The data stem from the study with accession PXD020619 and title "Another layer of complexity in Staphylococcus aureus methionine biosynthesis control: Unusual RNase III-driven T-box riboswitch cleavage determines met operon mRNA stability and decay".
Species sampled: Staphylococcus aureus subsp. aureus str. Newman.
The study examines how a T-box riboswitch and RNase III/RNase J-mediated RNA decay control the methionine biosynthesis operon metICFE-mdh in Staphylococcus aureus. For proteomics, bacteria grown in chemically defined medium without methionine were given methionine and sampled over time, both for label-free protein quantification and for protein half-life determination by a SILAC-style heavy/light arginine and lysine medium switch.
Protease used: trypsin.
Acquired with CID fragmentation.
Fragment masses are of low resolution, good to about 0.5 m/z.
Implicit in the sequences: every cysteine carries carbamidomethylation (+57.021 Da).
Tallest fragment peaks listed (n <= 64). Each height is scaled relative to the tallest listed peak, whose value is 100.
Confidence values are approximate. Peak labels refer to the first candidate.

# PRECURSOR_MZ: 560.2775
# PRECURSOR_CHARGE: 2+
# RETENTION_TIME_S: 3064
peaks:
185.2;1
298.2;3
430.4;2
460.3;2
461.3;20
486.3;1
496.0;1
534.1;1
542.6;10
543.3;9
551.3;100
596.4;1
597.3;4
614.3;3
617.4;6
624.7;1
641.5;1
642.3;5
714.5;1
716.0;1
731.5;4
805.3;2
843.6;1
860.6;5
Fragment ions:
y(1)	185.2
y(2)	298.2
y(3)	461.3
y(5)	617.4
y(6)	731.5
y(7)	860.6
b(5)-NH3	543.3
b(6)-NH3	642.3
precursor-H2O++	551.3
Matches:
- QMENGVYLR(+10.01) - 99%
PTMs: a heavy SILAC label on R9
Calculated monoisotopic mass: 1118.5418 Da
Mass error: -1.2 ppm
Share of listed intensity explained: 82%
Cleavages seen: 6 of 8
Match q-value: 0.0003
Species: Staphylococcus aureus
Neutral mass: 1118.540 Da
Residues the ladder does not order: Q1-M2, G5-V6